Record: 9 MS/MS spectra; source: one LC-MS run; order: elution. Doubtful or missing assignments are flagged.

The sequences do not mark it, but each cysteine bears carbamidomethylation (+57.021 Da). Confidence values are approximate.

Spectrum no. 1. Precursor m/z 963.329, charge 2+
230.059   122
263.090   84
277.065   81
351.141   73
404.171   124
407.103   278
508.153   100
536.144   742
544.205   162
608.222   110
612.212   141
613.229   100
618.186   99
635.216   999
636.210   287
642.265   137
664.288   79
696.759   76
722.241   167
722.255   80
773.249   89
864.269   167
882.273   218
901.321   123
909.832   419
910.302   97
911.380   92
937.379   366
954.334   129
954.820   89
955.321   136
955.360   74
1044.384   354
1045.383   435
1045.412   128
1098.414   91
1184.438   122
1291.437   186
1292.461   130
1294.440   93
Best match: unassigned

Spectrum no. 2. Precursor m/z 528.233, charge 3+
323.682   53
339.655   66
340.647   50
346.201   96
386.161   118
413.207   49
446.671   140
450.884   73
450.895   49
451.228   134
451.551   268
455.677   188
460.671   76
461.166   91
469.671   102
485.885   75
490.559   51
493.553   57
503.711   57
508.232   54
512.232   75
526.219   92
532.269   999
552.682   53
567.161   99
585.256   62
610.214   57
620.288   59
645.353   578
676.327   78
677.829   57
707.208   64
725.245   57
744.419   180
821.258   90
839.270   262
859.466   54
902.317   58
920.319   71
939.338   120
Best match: DDPSQSANVLGEAQK, carrying an aluminium ion in place of three protons (+23.958 Da) at an undetermined site - 40%
Explained peaks:
y5 532.269
y6 645.353
b8 839.270
y7 744.419
b5 567.161
y3 346.201
b8-H2O 821.258
b9-H2O 920.319
b7-H2O 707.208
int. PSQSAN 585.256

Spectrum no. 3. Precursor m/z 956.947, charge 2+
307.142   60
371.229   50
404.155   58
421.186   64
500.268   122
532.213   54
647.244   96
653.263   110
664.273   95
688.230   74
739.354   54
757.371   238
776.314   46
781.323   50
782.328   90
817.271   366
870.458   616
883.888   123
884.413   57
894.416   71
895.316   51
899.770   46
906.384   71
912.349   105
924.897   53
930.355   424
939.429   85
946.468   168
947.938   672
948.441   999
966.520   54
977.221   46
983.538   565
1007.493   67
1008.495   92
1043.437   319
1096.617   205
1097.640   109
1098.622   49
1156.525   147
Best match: KLEEEQIILEDQNCK and an aluminium ion in place of three protons (+23.958 Da), position not fixed by the fragments - 90%
Explained peaks:
parent-NH3++ 948.441
parent-H2O++ 947.938
b7 870.458
b8 983.538
y7 930.355
y6 817.271
y8 1043.437
b6 757.371
b9 1096.617
y9 1156.525
b14++ 883.888
b4 500.268
y7-H2O 912.349
y5-NH3 647.244
y5 664.273
y3 421.186
y2 307.142
y3-NH3 404.155
y4-NH3 532.213
b6-H2O 739.354
b8-NH3 966.520
b3 371.229

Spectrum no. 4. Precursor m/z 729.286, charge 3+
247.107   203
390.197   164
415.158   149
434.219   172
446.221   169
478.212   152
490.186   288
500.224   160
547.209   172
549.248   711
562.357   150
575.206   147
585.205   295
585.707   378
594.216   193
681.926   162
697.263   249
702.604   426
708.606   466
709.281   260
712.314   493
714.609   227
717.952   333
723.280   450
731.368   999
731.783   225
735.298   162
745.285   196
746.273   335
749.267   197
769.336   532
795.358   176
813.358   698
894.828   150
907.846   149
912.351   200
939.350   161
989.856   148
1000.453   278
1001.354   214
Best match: QYANDNGVDGEWTYDDATK plus an aluminium ion in place of three protons (+23.958 Da), site not determined - 40%
Explained peaks:
y5 549.248
y7 813.358
y6 712.314
parent-H2O+++ 723.280
b7-NH3 746.273
y13-H2O++ 731.783
b9 1001.354
y16++ 912.351
b7-H2O 745.285
y7-H2O 795.358
y4 434.219
y17-NH3++ 939.350
y8++ 500.224
int. ANDN 415.158
b5-NH3 575.206

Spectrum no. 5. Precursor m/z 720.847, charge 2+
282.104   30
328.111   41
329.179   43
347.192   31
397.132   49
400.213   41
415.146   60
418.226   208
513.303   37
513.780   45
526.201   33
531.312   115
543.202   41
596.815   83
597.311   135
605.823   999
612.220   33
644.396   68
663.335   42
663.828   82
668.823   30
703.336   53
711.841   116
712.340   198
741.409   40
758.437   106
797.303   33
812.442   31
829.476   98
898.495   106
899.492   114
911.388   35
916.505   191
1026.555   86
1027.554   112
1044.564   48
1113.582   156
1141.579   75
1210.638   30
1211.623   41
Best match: DDPS[-18.0106]QSANLLAEAK - 50%; DDPSQS[-18.0106]ANLLAEAK - 40%
Explained peaks, assuming the first:
y12++ 605.823
y4 418.226
parent-NH3++ 712.340
y9 916.505
y11 1113.582
y12-NH3++ 597.311
parent-H2O++ 711.841
y5 531.312
y9-H2O iso1 899.492
y7 758.437
y9-H2O 898.495
y8 829.476
y10-H2O 1026.555
y12-H2O++ 596.815
y6 644.396
b4 397.132
y10 1044.564
y10-H2O++ 513.780
y3-H2O 329.179
y13++ 663.335
y4-H2O 400.213
b3 328.111
y7-NH3 741.409
y5-H2O 513.303
b6 612.220
b8 797.303
y3 347.192
y8-NH3 812.442
y12 1210.638

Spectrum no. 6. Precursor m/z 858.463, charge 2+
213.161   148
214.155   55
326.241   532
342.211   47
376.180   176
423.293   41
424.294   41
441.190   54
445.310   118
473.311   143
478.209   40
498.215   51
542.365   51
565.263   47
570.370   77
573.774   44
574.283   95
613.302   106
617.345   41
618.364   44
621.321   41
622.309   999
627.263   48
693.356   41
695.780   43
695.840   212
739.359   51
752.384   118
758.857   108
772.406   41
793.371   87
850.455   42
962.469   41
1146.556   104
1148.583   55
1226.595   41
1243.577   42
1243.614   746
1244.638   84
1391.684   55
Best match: VILFPPSSEELKDNK - 90%
Explained peaks:
y11++ 622.309
y11 1243.614
b3 326.241
y12++ 695.840
y3 376.180
b2 213.161
b4 473.311
y13++ 752.384
y11-H2O++ 613.302
y10 1146.556
b5 570.370
int. PPSSE 498.215
a5 542.365
int. PPSSEE 627.263
y10-NH3++ 565.263
y10++ 573.774
y8 962.469
y11-NH3 1226.595

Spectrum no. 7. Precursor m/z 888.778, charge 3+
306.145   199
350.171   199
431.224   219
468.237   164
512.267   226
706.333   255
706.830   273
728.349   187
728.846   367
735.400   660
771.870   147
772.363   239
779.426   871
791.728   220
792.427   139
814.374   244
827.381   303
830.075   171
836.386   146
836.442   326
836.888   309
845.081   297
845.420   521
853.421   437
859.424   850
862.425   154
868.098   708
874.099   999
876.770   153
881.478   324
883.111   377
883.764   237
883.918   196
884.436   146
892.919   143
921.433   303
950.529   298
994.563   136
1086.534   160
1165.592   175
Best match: TFTVTEKPEVIDASELTPAVTTYK plus an aluminium ion in place of three protons (+23.958 Da), site not determined - 40%
Explained peaks:
y7 779.426
parent-NH3+++ 883.111
b15-H2O++ 827.381
y4 512.267
b4-H2O 431.224
b3 350.171
b16-H2O++ 883.918
b13++ 728.349
b14++ 771.870
b15++ 836.386
b16++ 892.919

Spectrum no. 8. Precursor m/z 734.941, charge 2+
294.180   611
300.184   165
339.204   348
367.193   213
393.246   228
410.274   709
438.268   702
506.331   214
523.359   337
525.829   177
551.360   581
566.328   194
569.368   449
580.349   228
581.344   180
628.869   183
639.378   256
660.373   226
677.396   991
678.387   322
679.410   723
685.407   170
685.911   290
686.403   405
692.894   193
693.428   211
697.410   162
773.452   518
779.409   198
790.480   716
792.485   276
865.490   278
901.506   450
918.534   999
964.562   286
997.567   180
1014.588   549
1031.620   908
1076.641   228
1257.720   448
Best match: VIS[-18.0106]GVLQLGNIVFK - 85%
Explained peaks:
y8 918.534
y6 677.396
y9 1031.620
b7 679.410
y7 790.480
a5 410.274
b5 438.268
y2 294.180
b6 551.360
y9-NH3 1014.588
y7-NH3 773.452
y8-NH3 901.506
b4 339.204
a6 523.359
b8 792.485
y3 393.246
b11 1076.641
y6-NH3 660.373
y4 506.331
y12++ 628.869
y13++ 685.407

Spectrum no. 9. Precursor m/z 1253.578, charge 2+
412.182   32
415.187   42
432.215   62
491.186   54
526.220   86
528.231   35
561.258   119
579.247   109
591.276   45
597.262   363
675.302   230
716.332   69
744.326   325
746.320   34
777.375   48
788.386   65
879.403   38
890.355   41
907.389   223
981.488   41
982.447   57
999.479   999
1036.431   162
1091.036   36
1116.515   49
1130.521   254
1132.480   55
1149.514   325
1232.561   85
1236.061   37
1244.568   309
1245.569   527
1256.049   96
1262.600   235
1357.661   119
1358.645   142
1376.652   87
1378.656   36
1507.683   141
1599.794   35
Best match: [+26.0157]-EQQNAFYEILNMPNLNEEQR - 90%
Explained peaks:
y8 999.479
b10-NH3 1245.569
b5 597.262
b6 744.326
b9 1149.514
y10 1244.568
y9 1130.521
b10 1262.600
y5 675.302
b7 907.389
b8 1036.431
b11-H2O 1358.645
b12 1507.683
y4 561.258
y11 1357.661
b5-H2O 579.247
b11 1376.652
b4 526.220
a6 716.332
y6 788.386
y3 432.215
y8-NH3 982.447
b9-NH3 1132.480
y3-NH3 415.187
b7-NH3 890.355
y13 1599.794
b3 412.182

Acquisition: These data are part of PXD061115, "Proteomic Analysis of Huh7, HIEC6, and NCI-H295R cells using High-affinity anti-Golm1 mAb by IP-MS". Sample source (organism): Homo sapiens. Sample details: strain: NCI-H295R; treatment: control IgG pull-down; extract: immunoprecipitation. The proteins underwent trypsin digestion. Instrument of acquisition: Bruker Daltonics timsTOF series.